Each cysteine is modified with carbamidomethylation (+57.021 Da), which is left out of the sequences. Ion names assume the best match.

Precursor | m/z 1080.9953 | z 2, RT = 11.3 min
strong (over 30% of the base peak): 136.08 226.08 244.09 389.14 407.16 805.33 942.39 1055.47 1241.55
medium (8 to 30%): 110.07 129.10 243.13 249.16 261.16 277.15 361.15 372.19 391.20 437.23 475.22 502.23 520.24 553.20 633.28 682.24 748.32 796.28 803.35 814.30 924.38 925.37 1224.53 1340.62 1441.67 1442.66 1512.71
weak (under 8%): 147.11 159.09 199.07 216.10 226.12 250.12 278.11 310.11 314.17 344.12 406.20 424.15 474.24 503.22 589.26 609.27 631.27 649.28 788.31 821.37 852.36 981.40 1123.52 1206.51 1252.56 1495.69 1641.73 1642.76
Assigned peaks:
y1	147.11
y2	261.16
y5	633.28
y6	748.32
y7	805.33
y8	942.39
y9	1055.47
y10	1241.55
y11	1340.62
y12	1441.67
y13	1512.71
y14	1641.73
b2	244.09
b3	407.16
b4	520.24
b5	649.28
b7	821.37
b14	1642.76
y1-H2O	129.10
y3-H2O	372.19
y7-NH3	788.31
y8-H2O	924.38
y8-NH3	925.37
y10-NH3	1224.53
y13-NH3	1495.69
b2-H2O	226.08
b3-H2O	389.14
b4-H2O	502.23
b5-H2O	631.27
b7-H2O	803.35
a2	216.10
int. LE	243.13
int. YL-CO	249.16
int. NY-CO	250.12
int. YL	277.15
int. NY	278.11
int. HGD	310.11
int. LEA	314.17
int. NYL	391.20
int. YLE	406.20
int. HGDN	424.15
int. WIH	437.23
immonium H	110.07
immonium Y	136.08
immonium W	159.09
Interpretation: ENYLEATVWIHGDNEENK
How sure: 0.99
Modifications: none | Monoisotopic mass: 2159.9760 Da | Share of listed intensity explained: 83% | Precursor neutral mass: 2159.976 Da

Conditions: The data also served to build spectral libraries for DIA and PRM assays of SARS-CoV-2 proteins. Digest: trypsin. The experiment used Orbitrap Fusion Lumos as its mass spectrometer.